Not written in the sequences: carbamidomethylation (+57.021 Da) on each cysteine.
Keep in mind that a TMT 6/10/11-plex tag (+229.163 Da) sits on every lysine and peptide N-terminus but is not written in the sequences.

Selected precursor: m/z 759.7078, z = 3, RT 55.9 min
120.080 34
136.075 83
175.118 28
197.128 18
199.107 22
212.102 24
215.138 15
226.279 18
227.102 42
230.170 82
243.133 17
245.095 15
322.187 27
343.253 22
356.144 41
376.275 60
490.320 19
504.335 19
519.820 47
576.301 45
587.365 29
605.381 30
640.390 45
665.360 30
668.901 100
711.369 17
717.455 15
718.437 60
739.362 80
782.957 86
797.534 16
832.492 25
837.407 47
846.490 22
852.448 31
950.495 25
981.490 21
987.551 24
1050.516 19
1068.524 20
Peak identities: 175.118 (y1+) | 322.187 (y2+) | 665.360 (y5+) | 837.407 (y7+) | 950.495 (y8+) | 576.301 (b3+) | 739.362 (b4+) | 852.448 (b5+) | 981.490 (b6+) | 1068.524 (b7+) | 1050.516 (b7-H2O+) | 711.369 (a4+) | 120.080 (immonium F) | 136.075 (immonium Y) | 230.170 (cleaved tag)
Call: MSQYLESMQIGDTIEFR
Confidence: almost certain
PTMs: only the fixed ones; Precursor error: -0.2 ppm; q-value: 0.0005; Neutral mass: 2276.102 Da; Residues whose order the peaks leave open: M1-Q3, M8-Q9, G11-D12, T13-E15

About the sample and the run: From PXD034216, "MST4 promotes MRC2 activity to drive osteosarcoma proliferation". This sample is of Homo sapiens origin. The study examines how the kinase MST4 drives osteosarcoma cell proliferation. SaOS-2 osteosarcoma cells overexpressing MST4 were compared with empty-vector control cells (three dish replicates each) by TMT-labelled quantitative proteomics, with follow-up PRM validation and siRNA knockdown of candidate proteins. Digestion was done with trypsin. Fragmentation by HCD; spectra measured on Orbitrap Fusion.